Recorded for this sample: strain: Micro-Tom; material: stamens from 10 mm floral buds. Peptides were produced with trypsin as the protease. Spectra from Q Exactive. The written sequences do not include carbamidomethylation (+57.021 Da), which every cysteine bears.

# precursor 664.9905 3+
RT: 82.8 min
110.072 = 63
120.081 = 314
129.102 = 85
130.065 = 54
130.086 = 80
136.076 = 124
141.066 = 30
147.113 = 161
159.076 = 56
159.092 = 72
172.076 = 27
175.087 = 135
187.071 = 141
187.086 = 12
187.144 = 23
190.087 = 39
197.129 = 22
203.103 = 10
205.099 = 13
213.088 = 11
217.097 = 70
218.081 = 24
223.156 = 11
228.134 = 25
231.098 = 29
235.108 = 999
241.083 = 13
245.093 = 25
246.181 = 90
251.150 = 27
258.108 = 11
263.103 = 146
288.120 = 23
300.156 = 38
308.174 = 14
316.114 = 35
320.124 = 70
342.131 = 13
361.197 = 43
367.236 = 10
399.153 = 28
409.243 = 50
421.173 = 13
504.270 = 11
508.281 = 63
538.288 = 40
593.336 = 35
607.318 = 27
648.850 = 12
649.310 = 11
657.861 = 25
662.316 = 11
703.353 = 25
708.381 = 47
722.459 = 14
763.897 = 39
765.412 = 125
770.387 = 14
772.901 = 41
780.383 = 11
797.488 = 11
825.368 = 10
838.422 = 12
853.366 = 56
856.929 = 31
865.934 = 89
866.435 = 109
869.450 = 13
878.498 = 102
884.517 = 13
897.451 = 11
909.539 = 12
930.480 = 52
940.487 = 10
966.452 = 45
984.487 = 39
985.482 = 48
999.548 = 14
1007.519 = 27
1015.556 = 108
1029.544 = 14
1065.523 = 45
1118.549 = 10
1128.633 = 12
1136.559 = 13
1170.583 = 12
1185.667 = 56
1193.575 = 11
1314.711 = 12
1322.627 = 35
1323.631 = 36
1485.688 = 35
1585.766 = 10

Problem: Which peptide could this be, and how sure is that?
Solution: DFGEETEGLHIVQEYVK (prob. 99%)

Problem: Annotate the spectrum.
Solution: immonium H = 110.072, immonium F = 120.081, y1-H2O = 129.102, y1-NH3 = 130.086, immonium Y = 136.076, y1 = 147.113, internal GE-CO = 159.076, internal GE = 187.071, internal ET-CO = 203.103, internal FG = 205.099, internal ET-H2O = 213.088, internal LH-CO = 223.156, internal VQ = 228.134, internal ET = 231.098, a2 = 235.108, b2-H2O = 245.093, y2 = 246.181, internal LH = 251.150, internal QE = 258.108, b2 = 263.103, internal TEG = 288.120, internal EGL = 300.156, internal GLH = 308.174, internal GEE = 316.114, b3 = 320.124, y3 = 409.243, internal QEY = 421.173, y8^2+ = 508.281, y4 = 538.288, y10^2+ = 593.336, y11-H2O^2+ = 648.850, y11^2+ = 657.861, y12^2+ = 708.381, y13-H2O^2+ = 763.897, y6 = 765.412, y13^2+ = 772.901, y15-H2O^2+ = 856.929, y15^2+ = 865.934, y15^2+ isotope = 866.435, y7 = 878.498, y8 = 1015.556, y9 = 1128.633, y10 = 1185.667, y11 = 1314.711

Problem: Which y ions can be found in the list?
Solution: y1, y2, y3, y4, y6, y7, y8, y9, y10, y11, y12, y13 and y15.

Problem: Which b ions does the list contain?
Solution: b2 and b3.